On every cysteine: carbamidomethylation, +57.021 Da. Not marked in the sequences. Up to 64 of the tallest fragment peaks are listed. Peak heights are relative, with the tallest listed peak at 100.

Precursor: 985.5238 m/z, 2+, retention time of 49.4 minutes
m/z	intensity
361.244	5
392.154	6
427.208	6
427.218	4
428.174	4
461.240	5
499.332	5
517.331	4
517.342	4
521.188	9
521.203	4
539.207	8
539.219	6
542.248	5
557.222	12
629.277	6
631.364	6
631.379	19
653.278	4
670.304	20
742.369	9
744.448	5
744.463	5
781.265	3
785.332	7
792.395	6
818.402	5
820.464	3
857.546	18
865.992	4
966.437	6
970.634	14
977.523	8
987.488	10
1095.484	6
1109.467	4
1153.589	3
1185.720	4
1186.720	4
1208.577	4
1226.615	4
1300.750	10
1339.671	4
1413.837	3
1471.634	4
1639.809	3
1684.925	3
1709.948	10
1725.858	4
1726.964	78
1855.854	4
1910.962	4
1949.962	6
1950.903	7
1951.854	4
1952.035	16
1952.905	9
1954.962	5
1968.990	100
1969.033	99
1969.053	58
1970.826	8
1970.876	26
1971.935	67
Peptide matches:
- ENPSEIDSQLLINGVITK | 99%
Mass error: -1.9 ppm | Intensity explained: 32% | Bonds covered: 11 of 17 | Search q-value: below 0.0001 | Protein match: Uncharacterized protein (D1632_12965, A0A3M7L918) | Residues: 112-129 | Taxon: Chryseobacterium nematophagum | Precursor neutral mass: 1969.033 Da
Peak identities:
361.244	5	y3
392.154	6	n/a
427.208	6	n/a
427.218	4	internal-PSEI
428.174	4	b4
461.240	5	n/a
499.332	5	n/a
517.331	4	y5
517.342	4	n/a
521.188	9	n/a
521.203	4	n/a
539.207	8	b5-H2O
539.219	6	n/a
542.248	5	internal-PSEID
557.222	12	b5
629.277	6	internal-PSEIDS
631.364	6	n/a
631.379	19	y6
653.278	4	b6-NH3
670.304	20	b6
742.369	9	n/a
744.448	5	n/a
744.463	5	y7
781.265	3	n/a
785.332	7	b7
792.395	6	n/a
818.402	5	n/a
820.464	3	n/a
857.546	18	y8
865.992	4	n/a
966.437	6	n/a
970.634	14	y9
977.523	8	n/a
987.488	10	n/a
1095.484	6	b10-H2O
1109.467	4	n/a
1153.589	3	n/a
1185.720	4	y11
1186.720	4	y11 iso1
1208.577	4	b11-H2O
1226.615	4	n/a
1300.750	10	y12
1339.671	4	b12
1413.837	3	y13
1471.634	4	n/a
1639.809	3	n/a
1684.925	3	n/a
1709.948	10	y16-NH3
1725.858	4	n/a
1726.964	78	y16
1855.854	4	n/a
1910.962	4	n/a
1949.962	6	n/a
1950.903	7	n/a
1951.854	4	n/a
1952.035	16	n/a
1952.905	9	n/a
1954.962	5	n/a
1968.990	100	n/a
1969.033	99	n/a
1969.053	58	n/a
1970.826	8	n/a
1970.876	26	n/a
1971.935	67	n/a

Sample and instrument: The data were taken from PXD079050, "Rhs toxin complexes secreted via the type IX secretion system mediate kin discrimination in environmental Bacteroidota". In terms of species, the sample is from Chryseobacterium nematophagum. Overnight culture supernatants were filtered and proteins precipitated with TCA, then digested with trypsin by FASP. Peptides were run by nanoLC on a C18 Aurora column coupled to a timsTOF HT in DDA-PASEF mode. Peptides were generated by digestion with trypsin. These spectra were measured on timsTOF HT.